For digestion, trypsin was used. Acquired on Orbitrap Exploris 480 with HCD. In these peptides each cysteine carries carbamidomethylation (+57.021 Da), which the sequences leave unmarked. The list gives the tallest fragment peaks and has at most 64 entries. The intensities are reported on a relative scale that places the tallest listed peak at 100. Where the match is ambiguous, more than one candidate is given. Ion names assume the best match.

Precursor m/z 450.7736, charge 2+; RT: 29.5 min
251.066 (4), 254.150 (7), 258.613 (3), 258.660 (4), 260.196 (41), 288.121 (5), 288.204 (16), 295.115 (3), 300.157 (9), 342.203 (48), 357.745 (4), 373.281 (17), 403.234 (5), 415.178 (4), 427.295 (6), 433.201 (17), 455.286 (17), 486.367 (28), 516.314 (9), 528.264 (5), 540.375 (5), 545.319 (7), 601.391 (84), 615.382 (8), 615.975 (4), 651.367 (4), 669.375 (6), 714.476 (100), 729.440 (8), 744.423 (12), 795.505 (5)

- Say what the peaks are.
    260.196 y2
  373.281 y3
  486.367 y4
  601.391 y5
  714.476 y6
  357.745 y6²⁺
  300.157 b3
  415.178 b4
  528.264 b5
  342.203 internal LDL
  455.286 internal LDLI

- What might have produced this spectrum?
  DALDLILK (very high)

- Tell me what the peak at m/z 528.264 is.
  m/z 528.264 is assigned as b5, that is, the first 5 residues (DALDL), charge 1+.

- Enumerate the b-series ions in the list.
  b3, b4 and b5.

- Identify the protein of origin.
  Adenylosuccinate lyase (BHS09_09905, A0AAE6FXN9), residues 112 to 119.